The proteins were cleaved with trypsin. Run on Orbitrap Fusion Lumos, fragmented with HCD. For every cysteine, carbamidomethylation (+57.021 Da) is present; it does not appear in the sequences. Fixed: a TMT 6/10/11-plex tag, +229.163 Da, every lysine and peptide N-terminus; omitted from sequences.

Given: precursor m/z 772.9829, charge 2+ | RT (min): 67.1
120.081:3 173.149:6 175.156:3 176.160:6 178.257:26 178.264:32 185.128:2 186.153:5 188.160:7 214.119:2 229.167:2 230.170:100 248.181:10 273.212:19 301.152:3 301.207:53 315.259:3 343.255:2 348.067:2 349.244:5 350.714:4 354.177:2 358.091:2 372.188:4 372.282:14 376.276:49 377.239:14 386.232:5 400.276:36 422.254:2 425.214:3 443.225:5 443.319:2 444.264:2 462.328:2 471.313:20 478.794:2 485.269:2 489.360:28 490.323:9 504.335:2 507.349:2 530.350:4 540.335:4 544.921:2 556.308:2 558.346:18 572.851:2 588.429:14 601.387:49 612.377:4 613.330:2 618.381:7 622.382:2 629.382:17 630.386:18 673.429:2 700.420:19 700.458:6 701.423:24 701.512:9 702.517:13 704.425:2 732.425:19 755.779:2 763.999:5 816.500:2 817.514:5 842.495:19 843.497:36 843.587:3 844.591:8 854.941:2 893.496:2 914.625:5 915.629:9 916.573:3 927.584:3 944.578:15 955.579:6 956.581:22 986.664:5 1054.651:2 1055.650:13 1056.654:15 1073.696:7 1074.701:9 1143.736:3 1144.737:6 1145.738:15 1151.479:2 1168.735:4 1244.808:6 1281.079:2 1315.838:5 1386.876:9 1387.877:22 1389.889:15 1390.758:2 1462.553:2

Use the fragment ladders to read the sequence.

Neutral precursor mass: 1543.951 Da, from m/z 772.9829 at charge 2+.

y series, C-terminal residue first, counted from water plus a proton (19.018):
y1 376.276: +357.258 = K(+229.16)
y2 504.335: +128.059 = Q
y3 601.387: +97.052 = P
y4 700.458: +99.071 = V
y6 927.584: +227.126 = a gap (could be A + R, or L/I + N, or Q + V, in either order)
y7 1055.650: +128.066 = Q
y8 1168.735: +113.085 = L/I
Gap between the last y ion and the whole peptide (MH+): 376.22 = F with the terminal +229.16

b series from the N-terminal end, starting value H+ (1.007):
b1 377.239: +376.232 = F with the terminal +229.16
b2 490.323: +113.084 = L/I
b3 618.381: +128.058 = Q
b4 732.425: +114.044 = N
b6 944.578: +212.153 = a gap (could be L/I + V, in either order)
Step from the last b ion to MH+ less water: 582.37 = a gap of unknown composition

The complement of y 700.458 lies 113.08 from b 732.425: L/I

Matched to FLQNLVPQK, 1543.949 Da calc. Telling L from I takes more than these masses.

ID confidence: near certain, 99%
Labelled peaks: 120.081 [immonium F] | 230.170 [intact tag] | 349.244 [a(1)] | 376.276 [y(1)] | 377.239 [b(1)] | 462.328 [a(2)] | 490.323 [b(2)] | 504.335 [y(2)] | 601.387 [y(3)] | 618.381 [b(3)] | 700.458 [y(4)] | 704.425 [a(4)] | 732.425 [b(4)] | 927.584 [y(6)] | 944.578 [b(6)] | 1055.650 [y(7)] | 1056.654 [y(7) isotope] | 1168.735 [y(8)]
Probable co-eluting peptide: AVASAAAALVLK (2+), giving 400.276 [b(2)] | 471.313 [b(3)] | 489.360 [y(2)] | 558.346 [b(4)] | 588.429 [y(3)] | 629.382 [b(5)] | 700.420 [b(6)] | 701.512 [y(4)] | 842.495 [b(8)] | 843.587 [y(6)] | 914.625 [y(7)] | 955.579 [b(9)] | 1054.651 [b(10)] | 1143.736 [y(10)]